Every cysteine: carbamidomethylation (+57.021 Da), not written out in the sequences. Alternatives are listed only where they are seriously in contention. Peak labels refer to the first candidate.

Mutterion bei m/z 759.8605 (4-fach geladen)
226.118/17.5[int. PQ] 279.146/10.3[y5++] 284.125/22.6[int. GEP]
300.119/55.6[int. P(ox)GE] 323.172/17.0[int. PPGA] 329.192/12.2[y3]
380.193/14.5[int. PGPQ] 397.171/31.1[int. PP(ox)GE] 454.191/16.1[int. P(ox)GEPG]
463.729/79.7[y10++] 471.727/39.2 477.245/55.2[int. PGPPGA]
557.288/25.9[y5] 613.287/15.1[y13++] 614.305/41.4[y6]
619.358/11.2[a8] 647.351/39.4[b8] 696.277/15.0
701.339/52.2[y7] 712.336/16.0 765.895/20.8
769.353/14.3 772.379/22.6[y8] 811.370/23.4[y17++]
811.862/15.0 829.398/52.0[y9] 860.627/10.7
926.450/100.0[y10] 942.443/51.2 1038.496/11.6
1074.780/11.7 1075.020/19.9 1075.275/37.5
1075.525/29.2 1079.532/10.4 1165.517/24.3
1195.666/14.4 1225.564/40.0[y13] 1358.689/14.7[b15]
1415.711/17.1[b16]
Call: GLPGPPGAPGPQGFQGPP(ox)GEP(ox)GEPGASGPMGPR (very low, 20%); GLPGPPGAPGPQGFQGPP(ox)GEPGEP(ox)GASGPMGPR (very low, 15%)
Same sequence; the site is what is uncertain.
Precursor neutral mass: 3035.413 Da

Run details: Source species: Homo sapiens. Experimental condition: material: dermis (de-epithelialized skin); extract: 4 M guanidine hydrochloride (integral ECM fraction). The protein sample was treated with trypsin for digestion. The instrument used was Q Exactive.